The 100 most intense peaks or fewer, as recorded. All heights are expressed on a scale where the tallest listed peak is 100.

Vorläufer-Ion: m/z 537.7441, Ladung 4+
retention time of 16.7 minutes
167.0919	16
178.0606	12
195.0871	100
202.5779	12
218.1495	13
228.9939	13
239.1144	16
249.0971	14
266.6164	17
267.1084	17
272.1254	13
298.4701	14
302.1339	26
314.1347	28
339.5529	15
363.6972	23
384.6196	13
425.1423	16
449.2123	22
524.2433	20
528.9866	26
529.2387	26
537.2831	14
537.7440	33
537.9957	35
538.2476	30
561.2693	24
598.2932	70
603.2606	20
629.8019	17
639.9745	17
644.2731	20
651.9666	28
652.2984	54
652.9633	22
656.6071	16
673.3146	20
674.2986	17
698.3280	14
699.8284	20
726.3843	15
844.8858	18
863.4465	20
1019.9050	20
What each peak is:
ion	m/z
y(2)	218.1495
y(6)	598.2932
y(7)	726.3843
y(7)^2	363.6972
y(8)	863.4465
y(10)^2	561.2693
y(11)^2	629.8019
y(12)^2	673.3146
y(12)^3	449.2123
y(18)^3	651.9666
b(2)	195.0871
b(5)^2	266.6164
b(6)	603.2606
b(6)^2	302.1339
b(18)^3	644.2731
y(5)-NH3	524.2433
y(13)-H2O^2	699.8284
b(3)-H2O	314.1347
a(2)	167.0919
prec^4	537.7440
internal HE-CO	239.1144
internal HE-H2O	249.0971
internal HE	267.1084
internal EAA	272.1254
prec^4 M+1	537.9957
prec^4 M+2	538.2476
y(18)^3 M+1	652.2984
Rank 1: GHHEAAEASHEEHKGGEHAK (confidence 0.99)
Elemental formula: C88H130N32O32; Precursor error: -2.6 ppm; Bonds covered: 10 of 19; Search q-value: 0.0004; Species: Flavobacterium johnsoniae; Residues whose order the peaks leave open: G1-H2, H3-A5, E7-A8, G15-H18, A19-K20

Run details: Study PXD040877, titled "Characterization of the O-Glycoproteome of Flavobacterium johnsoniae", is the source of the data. Sample source (organism): Flavobacterium johnsoniae UW101. Conditions of this sample: strain: UW101; extract: SDS-PAGE gel bands, trypsin digest. The digest was prepared with trypsin. Instrument = Orbitrap Fusion Lumos.